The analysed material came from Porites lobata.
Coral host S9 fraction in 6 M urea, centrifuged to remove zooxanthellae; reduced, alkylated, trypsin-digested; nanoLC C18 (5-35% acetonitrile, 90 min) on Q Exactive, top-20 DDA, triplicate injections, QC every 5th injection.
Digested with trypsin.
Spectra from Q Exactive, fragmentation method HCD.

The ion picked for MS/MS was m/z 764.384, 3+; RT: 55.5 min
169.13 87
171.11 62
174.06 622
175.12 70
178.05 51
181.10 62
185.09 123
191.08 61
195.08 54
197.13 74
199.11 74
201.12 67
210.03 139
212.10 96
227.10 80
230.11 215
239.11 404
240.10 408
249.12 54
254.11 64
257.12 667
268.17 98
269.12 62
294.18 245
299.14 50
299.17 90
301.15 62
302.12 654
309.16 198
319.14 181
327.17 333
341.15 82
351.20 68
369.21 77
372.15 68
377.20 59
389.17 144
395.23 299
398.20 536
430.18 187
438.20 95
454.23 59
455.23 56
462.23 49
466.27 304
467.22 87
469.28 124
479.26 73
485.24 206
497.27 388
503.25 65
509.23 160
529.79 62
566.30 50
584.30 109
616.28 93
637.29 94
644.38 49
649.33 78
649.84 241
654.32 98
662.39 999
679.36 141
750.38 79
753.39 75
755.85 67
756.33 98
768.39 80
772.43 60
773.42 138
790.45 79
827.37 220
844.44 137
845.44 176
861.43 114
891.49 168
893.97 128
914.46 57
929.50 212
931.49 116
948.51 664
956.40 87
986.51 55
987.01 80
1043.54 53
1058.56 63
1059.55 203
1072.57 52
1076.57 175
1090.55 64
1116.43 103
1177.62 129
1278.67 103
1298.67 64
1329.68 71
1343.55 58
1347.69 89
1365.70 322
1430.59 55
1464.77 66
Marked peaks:
294.18,y2 +FK
395.23,y3 +T
466.27,y4 +A
662.39,y6 +PV
790.45,y7 +Q
891.49,y8 +T
948.51,y9 +G
1076.57,y10 +Q
1177.62,y11 +T
1278.67,y12 +T
1365.70,y13 +S
1464.77,y14 +V
1059.55,y20++
174.06,b1 +(ac)-M
302.12,b2 +Q
430.18,b3 +Q
756.33,b6 +PTQ
827.37,b7 +A
644.38,y6-H2O
772.43,y7-H2O
773.42,y7-NH3
1058.56,y10-H2O
529.79,y10-H2O++
1347.69,y13-H2O
986.51,y19-H2O++
987.01,y19-NH3++
169.13,internal-PV-CO
171.11,internal-AV
181.10,internal-PT-H2O
197.13,internal-PV
199.11,internal-PT
212.10,internal-TQ-H2O
230.11,internal-TQ
249.12,internal-TF
257.12,internal-QQ
268.17,internal-PVA
299.17,internal-QAV
301.15,internal-TQA
309.16,internal-QPT-H2O
327.17,internal-QPT
369.21,internal-PVAT
398.20,internal-PTQA
455.23,internal-QQPT
497.27,internal-PTQAV
584.30,internal-PTQAVS
Candidate: (ac)-MQQPTQAVSTTQGTQPVATFK
Chance of being right: 0.99
Modifications: acetylation on the N-terminus | Calculated mass: 2290.1263 Da | Intensity explained: 62% | Cleavages seen: 16 of 20 | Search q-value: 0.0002 | Species: Porites lobata | Neutral mass: 2290.130 Da | Order taken from the database: P4-Q6, P16-V17, F20-K21